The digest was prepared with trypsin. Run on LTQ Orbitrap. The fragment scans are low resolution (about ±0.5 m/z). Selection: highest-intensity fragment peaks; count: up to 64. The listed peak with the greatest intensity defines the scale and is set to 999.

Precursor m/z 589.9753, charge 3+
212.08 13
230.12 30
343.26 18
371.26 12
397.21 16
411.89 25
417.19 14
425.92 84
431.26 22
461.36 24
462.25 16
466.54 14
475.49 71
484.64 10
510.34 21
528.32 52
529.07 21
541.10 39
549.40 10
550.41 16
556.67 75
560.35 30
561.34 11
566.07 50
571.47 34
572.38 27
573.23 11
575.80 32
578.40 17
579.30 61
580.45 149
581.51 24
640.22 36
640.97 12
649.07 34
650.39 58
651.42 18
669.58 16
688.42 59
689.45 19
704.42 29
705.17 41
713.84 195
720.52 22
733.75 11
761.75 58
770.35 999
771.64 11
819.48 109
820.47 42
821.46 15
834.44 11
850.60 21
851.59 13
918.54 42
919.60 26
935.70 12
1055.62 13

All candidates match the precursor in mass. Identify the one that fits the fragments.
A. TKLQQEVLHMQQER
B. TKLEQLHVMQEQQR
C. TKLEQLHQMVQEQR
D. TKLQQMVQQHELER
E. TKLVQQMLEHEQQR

B. b and y ion matches: 7 for A, 19 for B, 13 for C, 7 for D and 9 for E.

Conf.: firm, 99%
Interpreted peaks:
y3 431.26
y4 560.35
y5 688.42
y6 819.48
y7 918.54
y8 1055.62
y8²⁺ 528.32
y10²⁺ 649.07
y11²⁺ 713.84
y12²⁺ 770.35
b2 230.12
b7 850.60
b7²⁺ 425.92
b8²⁺ 475.49
b9²⁺ 541.10
y11-H2O²⁺ 704.42
y4+i 561.34
y5+i 689.45
y6+i 820.47
b7+i 851.59
y7+i 919.60